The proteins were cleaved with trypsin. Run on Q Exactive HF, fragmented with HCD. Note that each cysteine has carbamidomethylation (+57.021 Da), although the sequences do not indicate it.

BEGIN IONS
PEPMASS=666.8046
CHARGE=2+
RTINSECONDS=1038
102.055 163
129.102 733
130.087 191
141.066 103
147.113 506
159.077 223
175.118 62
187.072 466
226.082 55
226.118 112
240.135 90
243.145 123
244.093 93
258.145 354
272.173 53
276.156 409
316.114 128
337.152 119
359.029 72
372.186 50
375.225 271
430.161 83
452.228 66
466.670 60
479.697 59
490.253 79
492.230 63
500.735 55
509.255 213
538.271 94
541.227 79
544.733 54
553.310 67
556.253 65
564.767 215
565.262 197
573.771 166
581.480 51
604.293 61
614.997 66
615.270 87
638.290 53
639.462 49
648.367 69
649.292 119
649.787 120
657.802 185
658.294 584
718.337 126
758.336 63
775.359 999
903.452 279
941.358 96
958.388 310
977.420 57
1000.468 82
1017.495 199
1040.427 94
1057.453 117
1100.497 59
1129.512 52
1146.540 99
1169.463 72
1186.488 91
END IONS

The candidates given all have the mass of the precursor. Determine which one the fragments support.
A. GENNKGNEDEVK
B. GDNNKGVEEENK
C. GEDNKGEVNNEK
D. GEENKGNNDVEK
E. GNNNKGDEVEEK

The answer is D. A count of matched b and y ions gives 10 for A, 3 for B, 8 for C, 22 for D and 5 for E.

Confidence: 99%
Fragment ions: 147.11: y1 | 276.16: y2 | 375.23: y3 | 490.25: y4 | 604.29: y5 | 718.34: y6 | 775.36: y7 | 903.45: y8 | 452.23: y8(2+) | 1017.50: y9 | 509.26: y9(2+) | 1146.54: y10 | 573.77: y10(2+) | 638.29: y11(2+) | 187.07: b2 | 316.11: b3 | 430.16: b4 | 615.27: b6 | 958.39: b9 | 479.70: b9(2+) | 1057.45: b10 | 1186.49: b11 | 129.10: y1-H2O | 130.09: y1-NH3 | 258.15: y2-H2O | 758.34: y7-NH3 | 1000.47: y9-NH3 | 500.74: y9-NH3(2+) | 1129.51: y10-NH3 | 564.77: y10-H2O(2+) | 565.26: y10-NH3(2+) | 541.23: b5-NH3 | 941.36: b9-NH3 | 1040.43: b10-NH3 | 1169.46: b11-NH3 | 159.08: a2 | 657.80: parent-H2O(2+) | 658.29: parent-NH3(2+) | 226.08: int(EN-H2O) | 243.15: int(NK) | 244.09: int(EN) | 372.19: int(ENK) | 102.06: imm E